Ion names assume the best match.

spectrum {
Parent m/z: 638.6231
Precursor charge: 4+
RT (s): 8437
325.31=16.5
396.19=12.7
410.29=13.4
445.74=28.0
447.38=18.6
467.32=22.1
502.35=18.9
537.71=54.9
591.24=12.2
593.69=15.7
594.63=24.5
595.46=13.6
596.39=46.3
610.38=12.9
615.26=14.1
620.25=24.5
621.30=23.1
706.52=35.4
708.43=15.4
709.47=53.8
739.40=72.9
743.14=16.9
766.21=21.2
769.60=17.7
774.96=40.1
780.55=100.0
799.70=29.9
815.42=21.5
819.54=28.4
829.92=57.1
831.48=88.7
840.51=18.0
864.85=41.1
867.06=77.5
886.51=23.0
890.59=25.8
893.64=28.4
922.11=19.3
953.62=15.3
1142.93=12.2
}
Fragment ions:
- 594.63: y10²⁺
- 596.39: b5
- 615.26: y5
- 709.47: b6
- 815.42: y7
- 819.54: b14²⁺
- 893.64: y15²⁺
- 922.11: y16²⁺
Best candidate: HVFVIIGVILC(+57.02)IC(+57.02)IVVTAIHFK
How sure: 0.90
Other candidates: nothing close
Chemical formula: C122H199N29O26S2; Theoretical neutral mass: 2550.4583 Da; Precursor error: +2.0 ppm; Intensity explained: 19%; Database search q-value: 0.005; Taxon: Staphylococcus aureus; Precursor neutral mass: 2550.463 Da; Residues the ladder does not order: H1-I5, V8-I12, C13-I14, V16-T17, A18-K22

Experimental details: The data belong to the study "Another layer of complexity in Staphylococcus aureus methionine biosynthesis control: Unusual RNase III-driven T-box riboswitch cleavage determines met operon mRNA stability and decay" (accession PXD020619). The sample analysed here came from Staphylococcus aureus subsp. aureus str. Newman. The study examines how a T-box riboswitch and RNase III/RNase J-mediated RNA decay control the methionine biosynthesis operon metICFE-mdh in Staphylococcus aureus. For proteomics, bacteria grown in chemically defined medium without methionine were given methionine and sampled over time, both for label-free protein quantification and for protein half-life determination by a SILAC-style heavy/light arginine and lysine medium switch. The digesting enzyme was trypsin. Fragmentation technique: CID. MS2 resolution: low (0.5 m/z tolerance).